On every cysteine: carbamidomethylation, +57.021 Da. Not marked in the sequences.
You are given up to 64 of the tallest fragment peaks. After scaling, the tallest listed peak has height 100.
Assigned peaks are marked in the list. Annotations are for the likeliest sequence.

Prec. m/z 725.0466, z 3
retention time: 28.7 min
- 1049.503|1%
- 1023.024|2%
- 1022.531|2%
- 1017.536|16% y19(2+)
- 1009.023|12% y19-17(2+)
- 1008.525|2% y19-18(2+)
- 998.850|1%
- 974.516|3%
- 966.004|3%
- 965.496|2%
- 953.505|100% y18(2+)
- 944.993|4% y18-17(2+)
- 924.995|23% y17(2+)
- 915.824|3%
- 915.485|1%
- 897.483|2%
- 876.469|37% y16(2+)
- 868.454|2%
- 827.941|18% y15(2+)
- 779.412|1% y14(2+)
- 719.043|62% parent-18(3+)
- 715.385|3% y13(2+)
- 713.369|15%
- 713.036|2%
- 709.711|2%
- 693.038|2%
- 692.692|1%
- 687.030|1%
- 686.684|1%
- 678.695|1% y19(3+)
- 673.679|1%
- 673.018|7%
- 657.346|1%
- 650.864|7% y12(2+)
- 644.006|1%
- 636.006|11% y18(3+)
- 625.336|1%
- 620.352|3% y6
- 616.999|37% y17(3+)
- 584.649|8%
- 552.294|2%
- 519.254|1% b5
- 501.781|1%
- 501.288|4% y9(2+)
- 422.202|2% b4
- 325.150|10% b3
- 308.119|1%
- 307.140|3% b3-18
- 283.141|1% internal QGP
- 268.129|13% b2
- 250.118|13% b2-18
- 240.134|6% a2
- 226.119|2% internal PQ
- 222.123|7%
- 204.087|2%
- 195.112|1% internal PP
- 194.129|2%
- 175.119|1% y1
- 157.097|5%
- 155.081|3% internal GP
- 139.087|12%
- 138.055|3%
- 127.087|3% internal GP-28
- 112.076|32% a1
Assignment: (+42.01)-PQGPPPQEGNKPQRPPPPGR 0.99
PTMs: acetylation on the N-terminus; Formula: C95H149N31O28; Calculated monoisotopic mass: 2172.1188 Da; From protein: Basic salivary proline-rich protein 3 (PRB3, Q04118); Position in protein: 288-307; Species: Homo sapiens; Order not fixed by the main ion series: G9-K11, P12-R14, P15-G19

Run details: The biological source of the sample is Homo sapiens. Cleavage enzyme: trypsin. Spectra were acquired by HCD fragmentation.